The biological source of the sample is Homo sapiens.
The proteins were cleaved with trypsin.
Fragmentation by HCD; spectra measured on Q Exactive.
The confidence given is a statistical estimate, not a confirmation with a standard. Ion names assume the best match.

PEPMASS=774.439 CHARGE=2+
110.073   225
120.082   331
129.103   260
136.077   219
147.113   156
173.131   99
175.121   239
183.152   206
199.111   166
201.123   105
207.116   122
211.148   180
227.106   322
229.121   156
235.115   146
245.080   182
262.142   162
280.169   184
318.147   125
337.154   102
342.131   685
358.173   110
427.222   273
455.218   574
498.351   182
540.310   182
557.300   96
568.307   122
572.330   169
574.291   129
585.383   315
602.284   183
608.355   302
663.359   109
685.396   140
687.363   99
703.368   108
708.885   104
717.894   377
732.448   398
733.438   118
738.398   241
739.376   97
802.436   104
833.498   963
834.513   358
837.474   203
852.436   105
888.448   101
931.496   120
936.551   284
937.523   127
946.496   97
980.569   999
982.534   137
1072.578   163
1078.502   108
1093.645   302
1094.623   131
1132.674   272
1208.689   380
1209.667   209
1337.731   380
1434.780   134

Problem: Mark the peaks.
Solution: y1 = 175.12, y4 = 498.35, y5 = 585.38, y6 = 732.45, y7 = 833.50, y8 = 980.57, y9 = 1093.65, y10 = 1208.69, y11 = 1337.73, y12 = 1434.78, y12²⁺ = 717.89, b2 = 211.15, b4 = 455.22, b5 = 568.31, y12-H2O²⁺ = 708.89, a2 = 183.15, a4 = 427.22, a5 = 540.31, int. PE-CO = 199.11, int. PE = 227.11, int. DL = 229.12, int. ED = 245.08, imm F = 120.08

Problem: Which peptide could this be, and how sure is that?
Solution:
1. IPEDLFTFSPILR (prob. 0.99)

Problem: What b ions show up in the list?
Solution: b2, b4 and b5.

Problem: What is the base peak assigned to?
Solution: That peak, m/z 980.569, is y8: the last 8 residues (FTFSPILR), charge 1+.

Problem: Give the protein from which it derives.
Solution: Heme A synthase COX15 (COX15, Q7KZN9), residues 301 to 313.

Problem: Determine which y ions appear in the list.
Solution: y1, y4, y5, y6, y7, y8, y9, y10, y11 and y12.